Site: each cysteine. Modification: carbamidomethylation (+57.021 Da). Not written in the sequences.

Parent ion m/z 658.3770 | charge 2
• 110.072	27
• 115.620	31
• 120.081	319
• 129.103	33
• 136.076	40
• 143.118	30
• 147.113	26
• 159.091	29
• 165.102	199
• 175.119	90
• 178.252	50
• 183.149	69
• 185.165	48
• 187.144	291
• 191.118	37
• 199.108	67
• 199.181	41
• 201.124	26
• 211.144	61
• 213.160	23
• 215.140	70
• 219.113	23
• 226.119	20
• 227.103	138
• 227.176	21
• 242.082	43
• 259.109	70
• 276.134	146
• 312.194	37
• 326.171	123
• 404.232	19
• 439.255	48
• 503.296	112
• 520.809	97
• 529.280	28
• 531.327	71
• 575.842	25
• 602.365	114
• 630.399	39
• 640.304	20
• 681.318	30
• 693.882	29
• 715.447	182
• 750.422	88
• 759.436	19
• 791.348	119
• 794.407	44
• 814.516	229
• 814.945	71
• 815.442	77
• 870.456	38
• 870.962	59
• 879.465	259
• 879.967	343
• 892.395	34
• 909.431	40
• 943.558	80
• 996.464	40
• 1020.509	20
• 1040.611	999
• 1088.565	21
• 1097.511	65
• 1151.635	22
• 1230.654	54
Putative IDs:
  FQPEVLVSLQR [0.90]
Calculated mass: 1314.7296 Da
Precursor error: +7.5 ppm
Source protein: Selenocysteine-specific elongation factor (selB, Q46455)
Residues: 363-373
Measured neutral mass: 1314.739 Da
Order not fixed by the main ion series: F1-Q2, S8-Q10
Marked peaks:
• 110.072	27 "unassigned"
• 115.620	31 "unassigned"
• 120.081	319 "imm F"
• 129.103	33 "unassigned"
• 136.076	40 "unassigned"
• 143.118	30 "unassigned"
• 147.113	26 "unassigned"
• 159.091	29 "unassigned"
• 165.102	199 "unassigned"
• 175.119	90 "y1"
• 178.252	50 "unassigned"
• 183.149	69 "unassigned"
• 185.165	48 "internal VL-CO"
• 187.144	291 "unassigned"
• 191.118	37 "unassigned"
• 199.108	67 "internal PE-CO"
• 199.181	41 "unassigned"
• 201.124	26 "internal SL"
• 211.144	61 "unassigned"
• 213.160	23 "internal VL"
• 215.140	70 "unassigned"
• 219.113	23 "unassigned"
• 226.119	20 "internal QP"
• 227.103	138 "internal PE"
• 227.176	21 "unassigned"
• 242.082	43 "unassigned"
• 259.109	70 "b2-NH3"
• 276.134	146 "b2"
• 312.194	37 "unassigned"
• 326.171	123 "internal PEV"
• 404.232	19 "unassigned"
• 439.255	48 "internal PEVL"
• 503.296	112 "y4"
• 520.809	97 "y9++"
• 529.280	28 "unassigned"
• 531.327	71 "unassigned"
• 575.842	25 "unassigned"
• 602.365	114 "y5"
• 630.399	39 "unassigned"
• 640.304	20 "unassigned"
• 681.318	30 "unassigned"
• 693.882	29 "unassigned"
• 715.447	182 "y6"
• 750.422	88 "unassigned"
• 759.436	19 "unassigned"
• 791.348	119 "unassigned"
• 794.407	44 "unassigned"
• 814.516	229 "y7"
• 814.945	71 "unassigned"
• 815.442	77 "unassigned"
• 870.456	38 "unassigned"
• 870.962	59 "unassigned"
• 879.465	259 "unassigned"
• 879.967	343 "unassigned"
• 892.395	34 "unassigned"
• 909.431	40 "unassigned"
• 943.558	80 "y8"
• 996.464	40 "unassigned"
• 1020.509	20 "unassigned"
• 1040.611	999 "y9"
• 1088.565	21 "unassigned"
• 1097.511	65 "unassigned"
• 1151.635	22 "y10-NH3"
• 1230.654	54 "unassigned"

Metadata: The sample analysed here came from Moorella thermoacetica ATCC 39073. Recorded for this sample: strain: ATCC 39073. Proteins were cut into peptides with trypsin. Fragment spectra were generated by HCD and measured on Orbitrap Fusion Lumos.